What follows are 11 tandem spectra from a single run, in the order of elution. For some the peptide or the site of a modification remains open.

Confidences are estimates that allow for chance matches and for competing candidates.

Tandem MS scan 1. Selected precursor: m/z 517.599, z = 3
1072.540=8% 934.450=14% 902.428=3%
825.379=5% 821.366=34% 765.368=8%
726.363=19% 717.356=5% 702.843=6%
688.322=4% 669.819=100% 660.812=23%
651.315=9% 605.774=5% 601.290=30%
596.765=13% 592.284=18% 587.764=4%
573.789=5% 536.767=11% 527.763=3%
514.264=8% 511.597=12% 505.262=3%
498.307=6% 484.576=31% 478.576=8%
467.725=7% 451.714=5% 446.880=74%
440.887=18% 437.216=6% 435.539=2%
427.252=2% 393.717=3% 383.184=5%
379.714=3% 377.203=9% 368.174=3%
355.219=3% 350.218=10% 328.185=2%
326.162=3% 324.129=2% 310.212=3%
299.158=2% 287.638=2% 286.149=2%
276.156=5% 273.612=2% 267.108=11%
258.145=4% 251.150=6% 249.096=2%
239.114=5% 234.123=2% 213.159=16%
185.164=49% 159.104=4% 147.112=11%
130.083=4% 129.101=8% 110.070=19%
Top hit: VLHEGLHNHHTEK (0.99)
Peak annotations:
- imm. H, 110.070
- y1-H2O, 129.101
- y1, 147.112
- a2, 185.164
- b2, 213.159
- internal-HT, 239.114
- internal-HE-H2O, 249.096
- internal-LH, 251.150
- y2-H2O, 258.145
- internal-HE, 267.108
- y2, 276.156
- internal-HEG, 324.129
- y5²⁺, 326.162
- b3, 350.218
- y3, 377.203
- y6²⁺, 383.184
- b7²⁺, 393.717
- internal-LHEG, 437.216
- y11³⁺, 446.880
- y7²⁺, 451.714
- y12³⁺, 484.576
- precursor-H2O³⁺, 511.597
- y4, 514.264
- y9-H2O²⁺, 527.763
- y9²⁺, 536.767
- y10-H2O²⁺, 592.284
- y10²⁺, 601.290
- y5, 651.315
- y11-H2O²⁺, 660.812
- y11²⁺, 669.819
- b12²⁺, 702.843
- y12-H2O²⁺, 717.356
- y12²⁺, 726.363
- y6, 765.368
- y7, 902.428
- y9, 1072.540

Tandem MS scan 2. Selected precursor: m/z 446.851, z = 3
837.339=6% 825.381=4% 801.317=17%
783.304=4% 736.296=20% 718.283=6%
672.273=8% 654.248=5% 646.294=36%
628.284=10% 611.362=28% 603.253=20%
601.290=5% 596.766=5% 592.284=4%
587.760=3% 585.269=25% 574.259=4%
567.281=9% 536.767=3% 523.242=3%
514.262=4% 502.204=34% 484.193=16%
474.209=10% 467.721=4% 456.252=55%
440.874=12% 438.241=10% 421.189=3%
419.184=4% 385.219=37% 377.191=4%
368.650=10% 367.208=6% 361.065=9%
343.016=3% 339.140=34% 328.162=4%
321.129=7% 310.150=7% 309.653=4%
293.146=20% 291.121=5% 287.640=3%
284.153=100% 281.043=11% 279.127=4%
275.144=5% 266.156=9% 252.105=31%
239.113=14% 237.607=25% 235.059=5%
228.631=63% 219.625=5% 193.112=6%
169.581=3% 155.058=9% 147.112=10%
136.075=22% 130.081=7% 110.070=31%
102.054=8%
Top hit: HNSYTC(triox)EATHK (0.90)
Peak annotations:
- imm. E, 102.054
- imm. H, 110.070
- imm. Y, 136.075
- y1, 147.112
- y3²⁺, 193.112
- y4-H2O²⁺, 219.625
- y4²⁺, 228.631
- internal-TH, 239.113
- b2, 252.105
- internal-C(triox)E, 281.043
- internal-ATH, 310.150
- b3-H2O, 321.129
- b3, 339.140
- y3-H2O, 367.208
- y6²⁺, 368.650
- y3, 385.219
- y4-H2O, 438.241
- y4, 456.252
- a4, 474.209
- b4-H2O, 484.193
- b4, 502.204
- y5-H2O, 567.281
- b5, 603.253
- y6-H2O, 718.283
- y6, 736.296
- y7, 837.339

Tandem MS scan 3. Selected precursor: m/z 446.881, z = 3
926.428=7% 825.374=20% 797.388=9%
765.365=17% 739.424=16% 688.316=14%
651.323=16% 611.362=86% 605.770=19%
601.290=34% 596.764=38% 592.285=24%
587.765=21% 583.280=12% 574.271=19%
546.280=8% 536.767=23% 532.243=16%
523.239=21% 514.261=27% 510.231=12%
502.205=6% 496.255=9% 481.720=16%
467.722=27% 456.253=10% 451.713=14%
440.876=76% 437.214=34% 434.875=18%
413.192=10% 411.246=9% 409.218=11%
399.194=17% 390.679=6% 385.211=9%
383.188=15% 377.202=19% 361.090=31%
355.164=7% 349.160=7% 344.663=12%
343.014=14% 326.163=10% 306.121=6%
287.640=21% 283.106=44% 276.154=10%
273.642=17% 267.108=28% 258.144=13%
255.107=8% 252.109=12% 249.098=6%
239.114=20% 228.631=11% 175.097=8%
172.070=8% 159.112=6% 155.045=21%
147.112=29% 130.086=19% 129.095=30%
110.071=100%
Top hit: HEGLHNHHTEK (0.99)
Peak annotations:
- imm. H, 110.071
- y1-NH3, 130.086
- y1, 147.112
- a2, 239.114
- b2-H2O, 249.098
- internal-HN, 252.109
- y2-H2O, 258.144
- b2, 267.108
- y2, 276.154
- b5²⁺, 287.640
- b3-H2O, 306.121
- y5²⁺, 326.163
- b6²⁺, 344.663
- y3, 377.202
- y6²⁺, 383.188
- a4, 409.218
- b7²⁺, 413.192
- b4, 437.214
- precursor-H2O³⁺, 440.876
- y7²⁺, 451.713
- b8²⁺, 481.720
- y4-H2O, 496.255
- y4, 514.261
- b9-H2O²⁺, 523.239
- b9²⁺, 532.243
- y9²⁺, 536.767
- a5, 546.280
- b5, 574.271
- b10-H2O²⁺, 587.765
- y10-H2O²⁺, 592.285
- b10²⁺, 596.764
- y10²⁺, 601.290
- y5, 651.323
- b6, 688.316
- y6, 765.365
- b7, 825.374

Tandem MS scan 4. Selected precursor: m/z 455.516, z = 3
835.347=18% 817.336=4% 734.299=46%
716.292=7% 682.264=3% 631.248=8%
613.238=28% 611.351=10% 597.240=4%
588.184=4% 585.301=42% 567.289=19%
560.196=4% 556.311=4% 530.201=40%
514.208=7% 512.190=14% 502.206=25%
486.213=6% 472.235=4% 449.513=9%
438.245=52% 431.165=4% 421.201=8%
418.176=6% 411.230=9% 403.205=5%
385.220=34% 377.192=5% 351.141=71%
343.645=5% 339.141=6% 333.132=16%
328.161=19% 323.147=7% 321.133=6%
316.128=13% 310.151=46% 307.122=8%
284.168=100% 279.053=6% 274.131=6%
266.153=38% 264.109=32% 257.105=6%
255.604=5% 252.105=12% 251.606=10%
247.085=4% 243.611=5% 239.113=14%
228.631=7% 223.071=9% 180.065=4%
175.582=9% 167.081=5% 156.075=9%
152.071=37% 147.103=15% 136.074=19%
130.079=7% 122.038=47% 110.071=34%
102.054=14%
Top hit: unassigned

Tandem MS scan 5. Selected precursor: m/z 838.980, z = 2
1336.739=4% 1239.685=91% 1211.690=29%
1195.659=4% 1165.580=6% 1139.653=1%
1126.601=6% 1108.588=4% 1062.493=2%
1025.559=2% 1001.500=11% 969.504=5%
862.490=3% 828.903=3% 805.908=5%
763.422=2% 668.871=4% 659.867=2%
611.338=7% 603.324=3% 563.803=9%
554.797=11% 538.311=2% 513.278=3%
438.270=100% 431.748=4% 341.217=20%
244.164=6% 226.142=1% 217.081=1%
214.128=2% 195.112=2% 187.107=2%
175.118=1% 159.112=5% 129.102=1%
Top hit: GRPK(fo)APQVYTIPPPK (0.85)
Peak annotations:
- y1-H2O, 129.102
- internal-PP, 195.112
- b2, 214.128
- y2, 244.164
- y3, 341.217
- b8²⁺, 431.748
- y4, 438.270
- b9²⁺, 513.278
- b5, 538.311
- b10-H2O²⁺, 554.797
- b10²⁺, 563.803
- b11-H2O²⁺, 611.338
- b12-H2O²⁺, 659.867
- b12²⁺, 668.871
- b7, 763.422
- b8, 862.490
- b9, 1025.559
- b10-H2O, 1108.588
- b10, 1126.601
- y10, 1139.653
- a11, 1211.690
- b11, 1239.685
- b12, 1336.739

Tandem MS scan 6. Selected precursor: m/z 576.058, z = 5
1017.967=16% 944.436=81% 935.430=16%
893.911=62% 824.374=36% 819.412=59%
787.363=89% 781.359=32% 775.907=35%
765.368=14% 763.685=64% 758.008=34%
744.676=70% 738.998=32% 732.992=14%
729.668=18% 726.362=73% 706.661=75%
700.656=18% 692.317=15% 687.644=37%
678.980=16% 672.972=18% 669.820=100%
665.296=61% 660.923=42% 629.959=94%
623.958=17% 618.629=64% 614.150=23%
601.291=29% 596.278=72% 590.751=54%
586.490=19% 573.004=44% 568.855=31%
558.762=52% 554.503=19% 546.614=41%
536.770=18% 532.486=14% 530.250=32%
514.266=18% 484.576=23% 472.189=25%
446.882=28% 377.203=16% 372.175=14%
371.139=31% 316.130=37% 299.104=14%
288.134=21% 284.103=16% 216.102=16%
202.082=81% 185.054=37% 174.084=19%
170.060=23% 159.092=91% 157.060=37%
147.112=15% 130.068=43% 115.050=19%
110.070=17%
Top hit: SNWEAGNT(-h2o)FTC(mmts)SVLHEGLHNHHTEK (0.40) or SNWE(-h2o)AGNTFTC(mmts)SVLHEGLHNHHTEK (0.40)
Localization is not certain.
Peak annotations (first sequence):
- imm. H, 110.070
- y2-NH3²⁺, 130.068
- y1, 147.112
- imm. W, 159.092
- b2-NH3, 185.054
- b2, 202.082
- internal-WE-CO, 288.134
- internal-WE, 316.130
- b3-NH3, 371.139
- y3, 377.203
- y11³⁺, 446.882
- y12³⁺, 484.576
- y4, 514.266
- y9²⁺, 536.770
- y14³⁺, 546.614
- y15³⁺, 596.278
- y10²⁺, 601.291
- y16³⁺, 629.959
- y11²⁺, 669.820
- y17³⁺, 678.980
- y18³⁺, 706.661
- y12²⁺, 726.362
- y19³⁺, 744.676
- y20³⁺, 763.685
- y6, 765.368
- y21³⁺, 787.363
- y14²⁺, 819.412
- y15²⁺, 893.911
- y16-H2O²⁺, 935.430
- y16²⁺, 944.436
- y17²⁺, 1017.967

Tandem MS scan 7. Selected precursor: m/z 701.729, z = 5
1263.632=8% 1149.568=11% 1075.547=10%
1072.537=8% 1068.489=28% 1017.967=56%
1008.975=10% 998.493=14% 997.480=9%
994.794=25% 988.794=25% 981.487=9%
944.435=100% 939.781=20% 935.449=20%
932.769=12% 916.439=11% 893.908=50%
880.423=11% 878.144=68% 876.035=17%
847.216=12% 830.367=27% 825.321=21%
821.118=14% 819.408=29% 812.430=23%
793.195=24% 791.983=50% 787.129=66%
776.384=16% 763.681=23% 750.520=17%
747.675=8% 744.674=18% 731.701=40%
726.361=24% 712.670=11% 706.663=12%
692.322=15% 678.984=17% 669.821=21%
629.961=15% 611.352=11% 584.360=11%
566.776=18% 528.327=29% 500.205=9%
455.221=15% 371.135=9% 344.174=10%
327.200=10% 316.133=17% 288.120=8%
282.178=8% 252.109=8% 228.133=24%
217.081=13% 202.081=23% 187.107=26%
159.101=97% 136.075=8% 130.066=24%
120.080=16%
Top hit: LNVQK(fo)SNWEAGNTFTC(mmts)SVLHEGLHNHHTEK (0.35)
Peak annotations:
- imm. F, 120.080
- y2-NH3²⁺, 130.066
- b2, 228.133
- b3, 327.200
- b5, 611.352
- y16³⁺, 629.961
- y11²⁺, 669.821
- y17³⁺, 678.984
- y18³⁺, 712.670
- y12²⁺, 726.361
- b7, 812.430
- y14²⁺, 819.408
- y15²⁺, 893.908
- y16²⁺, 944.435
- b8-NH3, 981.487
- y8-H2O, 997.480
- b8, 998.493
- y17-H2O²⁺, 1008.975
- y17²⁺, 1017.967
- y18²⁺, 1068.489
- y9, 1072.537

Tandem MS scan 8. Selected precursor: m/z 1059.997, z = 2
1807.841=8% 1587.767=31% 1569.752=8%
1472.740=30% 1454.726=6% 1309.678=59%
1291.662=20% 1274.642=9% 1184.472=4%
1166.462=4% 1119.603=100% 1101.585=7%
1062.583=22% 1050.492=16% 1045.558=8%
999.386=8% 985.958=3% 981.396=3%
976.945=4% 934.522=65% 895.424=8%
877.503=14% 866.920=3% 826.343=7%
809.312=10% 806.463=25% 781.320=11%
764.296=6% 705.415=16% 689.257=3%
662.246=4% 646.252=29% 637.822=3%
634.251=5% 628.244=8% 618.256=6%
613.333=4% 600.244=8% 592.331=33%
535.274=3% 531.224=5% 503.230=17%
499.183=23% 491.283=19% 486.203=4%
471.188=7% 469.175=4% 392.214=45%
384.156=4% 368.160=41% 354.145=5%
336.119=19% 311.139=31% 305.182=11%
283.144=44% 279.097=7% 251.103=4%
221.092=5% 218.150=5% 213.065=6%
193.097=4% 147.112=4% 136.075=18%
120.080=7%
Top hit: GHYFDYWGQGTTLTVSSAK isolated at M+1 (0.65) or GHYFDYWGQ(deam)GTTLTVSSAK (0.05)
The extra dalton could be deamidation or an isotope peak.
Peak annotations (first sequence):
- imm. F, 120.080
- imm. Y, 136.075
- y1, 147.112
- y2, 218.150
- y3, 305.182
- y4, 392.214
- y5, 491.283
- y6, 592.331
- y7, 705.415
- y8, 806.463
- precursor-H2O²⁺, 1050.492

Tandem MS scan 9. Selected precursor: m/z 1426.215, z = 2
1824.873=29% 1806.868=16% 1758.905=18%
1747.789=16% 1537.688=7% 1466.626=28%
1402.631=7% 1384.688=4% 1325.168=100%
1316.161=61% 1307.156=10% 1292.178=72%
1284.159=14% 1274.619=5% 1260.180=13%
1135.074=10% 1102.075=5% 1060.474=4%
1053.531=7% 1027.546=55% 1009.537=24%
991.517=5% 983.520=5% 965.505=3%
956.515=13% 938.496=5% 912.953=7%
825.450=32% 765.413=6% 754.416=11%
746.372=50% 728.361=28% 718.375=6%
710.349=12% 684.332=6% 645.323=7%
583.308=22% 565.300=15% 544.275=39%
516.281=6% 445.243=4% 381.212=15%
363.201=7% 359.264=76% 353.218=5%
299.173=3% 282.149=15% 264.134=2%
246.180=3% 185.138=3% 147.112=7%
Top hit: TTPPSVYPLAPGSAAQTNSMVTLGC(triox)LVK (0.30)
Peak annotations:
- y1, 147.112
- y2, 246.180
- b3-H2O, 282.149
- y3, 359.264
- internal-PPSV, 381.212
- internal-YPLA, 445.243
- internal-PPSVY, 544.275
- b6-H2O, 565.300
- b6, 583.308
- a7, 718.375
- b7-H2O, 728.361
- b7, 746.372
- y18²⁺, 912.953
- b9-H2O, 938.496
- b9, 956.515
- b10-H2O, 1009.537
- b10, 1027.546
- y21²⁺, 1053.531
- y22²⁺, 1135.074
- y26-H2O²⁺, 1316.161
- y26²⁺, 1325.168
- y18-H2O, 1806.868
- y18, 1824.873

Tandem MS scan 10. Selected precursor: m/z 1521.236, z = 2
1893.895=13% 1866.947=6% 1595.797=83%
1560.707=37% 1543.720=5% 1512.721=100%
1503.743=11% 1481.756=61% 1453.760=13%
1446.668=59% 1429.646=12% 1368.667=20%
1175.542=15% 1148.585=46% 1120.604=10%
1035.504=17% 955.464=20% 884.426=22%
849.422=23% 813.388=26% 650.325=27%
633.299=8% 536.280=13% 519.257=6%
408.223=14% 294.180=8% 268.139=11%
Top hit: Q(-nh3)RPGQGLEWIGRIAP(ox)GSGSTYYNEMFK (0.20) or Q(-nh3)RPGQGLEWIGRIAPGSGSTYYNEM(ox)FK (0.10) or QRPGQ(-nh3)GLEWIGRIAPGSGSTYYNEM(ox)FK (0.05)
Localization is not certain.
Peak annotations (first sequence):
- b2, 268.139
- y2, 294.180
- b8, 849.422
- b9, 1035.504
- b10, 1148.585
- precursor-NH3²⁺, 1512.721
- y17, 1893.895

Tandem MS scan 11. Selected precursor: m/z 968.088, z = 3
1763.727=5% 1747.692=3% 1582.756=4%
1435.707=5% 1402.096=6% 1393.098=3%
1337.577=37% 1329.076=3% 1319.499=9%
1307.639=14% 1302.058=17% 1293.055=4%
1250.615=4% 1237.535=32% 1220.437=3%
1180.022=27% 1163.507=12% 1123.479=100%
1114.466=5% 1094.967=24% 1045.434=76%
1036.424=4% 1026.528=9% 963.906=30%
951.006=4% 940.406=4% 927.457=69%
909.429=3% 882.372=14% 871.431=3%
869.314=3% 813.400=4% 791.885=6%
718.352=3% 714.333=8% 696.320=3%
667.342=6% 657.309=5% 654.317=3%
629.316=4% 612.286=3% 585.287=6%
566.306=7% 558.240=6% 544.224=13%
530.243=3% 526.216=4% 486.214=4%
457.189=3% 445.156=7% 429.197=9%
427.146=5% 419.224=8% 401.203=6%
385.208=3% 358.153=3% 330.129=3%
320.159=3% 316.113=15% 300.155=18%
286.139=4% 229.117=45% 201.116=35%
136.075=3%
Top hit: VEAEDVGVYYC(mmts)AHNLELPYTFGGGTK with an aluminium ion in place of three protons (+23.958 Da); the site is not settled (0.40)
Peak annotations:
- imm. Y, 136.075
- b2, 229.117
- b3, 300.155
- internal-AED, 316.113
- internal-GVY, 320.159
- internal-EAE, 330.129
- a4, 401.203
- y5, 419.224
- b4, 429.197
- internal-EAED, 445.156
- b5-H2O, 526.216
- b5, 544.224
- y7, 667.342
- y9, 927.457
- y21²⁺, 1180.022
- y22²⁺, 1237.535
- y23-H2O²⁺, 1293.055
- y23²⁺, 1302.058
- y24²⁺, 1337.577
- y25-H2O²⁺, 1393.098
- y25²⁺, 1402.096

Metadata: Proteolysis: trypsin. The data come from LTQ Orbitrap Elite.